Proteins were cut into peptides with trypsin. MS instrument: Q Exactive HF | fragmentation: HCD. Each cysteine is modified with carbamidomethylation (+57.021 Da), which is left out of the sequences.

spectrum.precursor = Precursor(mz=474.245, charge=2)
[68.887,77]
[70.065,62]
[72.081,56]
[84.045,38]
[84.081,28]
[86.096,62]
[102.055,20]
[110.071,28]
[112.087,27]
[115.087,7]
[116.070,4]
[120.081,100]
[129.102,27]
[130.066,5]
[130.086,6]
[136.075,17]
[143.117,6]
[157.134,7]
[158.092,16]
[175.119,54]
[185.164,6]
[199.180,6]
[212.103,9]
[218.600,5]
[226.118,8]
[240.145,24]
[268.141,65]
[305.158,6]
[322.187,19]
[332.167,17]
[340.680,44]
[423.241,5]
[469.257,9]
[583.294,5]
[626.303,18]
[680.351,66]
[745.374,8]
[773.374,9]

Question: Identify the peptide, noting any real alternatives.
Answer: (pyro)-QRPNFFR
Match probability: 99%

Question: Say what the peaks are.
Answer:
imm. P 70.065
a1+ 84.045
imm. R-NH3 112.087
imm. F 120.081
y1-NH3+ 158.092
y1+ 175.119
internal PN 212.103
a2+ 240.145
b2+ 268.141
y2-NH3+ 305.158
y2+ 322.187
y5-NH3++ 332.167
y5++ 340.680
y3+ 469.257
y4+ 583.294
b5+ 626.303
y5+ 680.351
a6+ 745.374
b6+ 773.374

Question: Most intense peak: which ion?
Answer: You are looking at imm. F at m/z 120.081, which corresponds to the immonium ion of phenylalanine.

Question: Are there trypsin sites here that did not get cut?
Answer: Zero missed sites.